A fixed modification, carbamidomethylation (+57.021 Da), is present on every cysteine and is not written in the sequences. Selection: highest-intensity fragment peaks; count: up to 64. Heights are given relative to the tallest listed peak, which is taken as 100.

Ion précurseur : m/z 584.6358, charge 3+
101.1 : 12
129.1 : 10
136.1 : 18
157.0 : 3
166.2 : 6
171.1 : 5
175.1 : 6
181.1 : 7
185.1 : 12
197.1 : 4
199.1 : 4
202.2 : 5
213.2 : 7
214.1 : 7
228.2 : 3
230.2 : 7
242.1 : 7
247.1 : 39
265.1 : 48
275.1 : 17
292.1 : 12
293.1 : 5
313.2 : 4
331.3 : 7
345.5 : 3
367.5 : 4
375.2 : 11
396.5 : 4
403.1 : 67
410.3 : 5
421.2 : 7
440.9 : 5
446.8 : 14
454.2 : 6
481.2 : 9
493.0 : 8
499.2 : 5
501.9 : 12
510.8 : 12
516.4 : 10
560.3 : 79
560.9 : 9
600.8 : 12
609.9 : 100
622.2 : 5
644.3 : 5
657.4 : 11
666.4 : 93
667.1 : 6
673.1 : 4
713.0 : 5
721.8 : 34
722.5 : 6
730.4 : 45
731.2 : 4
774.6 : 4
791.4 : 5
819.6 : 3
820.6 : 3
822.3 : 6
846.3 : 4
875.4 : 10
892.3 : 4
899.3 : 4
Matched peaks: 175.1 y1+, 331.3 y2+, 791.4 y6+, 446.8 y7++, 510.8 y8++, 560.3 y9++, 609.9 y10++, 666.4 y11++, 730.4 y12++, 421.2 b3+, 481.2 b8++, 313.2 y2-H2O+, 875.4 y7-NH3+, 501.9 y8-H2O++, 600.8 y10-H2O++, 657.4 y11-H2O++, 275.1 b2-H2O+, 403.1 b3-H2O+, 265.1 a2+, 136.1 imm Y
Likeliest peptide: EYQLVVQTTTEERR (near certain, 99%)
Modified residues: none; Molecular formula: C74H122N22O27; Calculated monoisotopic mass: 1750.8850 Da; Precursor mass error: +0.3 ppm; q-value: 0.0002; Measured neutral mass: 1750.886 Da

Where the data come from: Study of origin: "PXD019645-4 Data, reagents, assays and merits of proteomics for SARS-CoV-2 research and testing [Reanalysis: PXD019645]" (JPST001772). The protease here was trypsin. Acquisition instrument: Orbitrap Fusion Lumos. Low-resolution MS/MS; allow 0.5 m/z on fragment masses.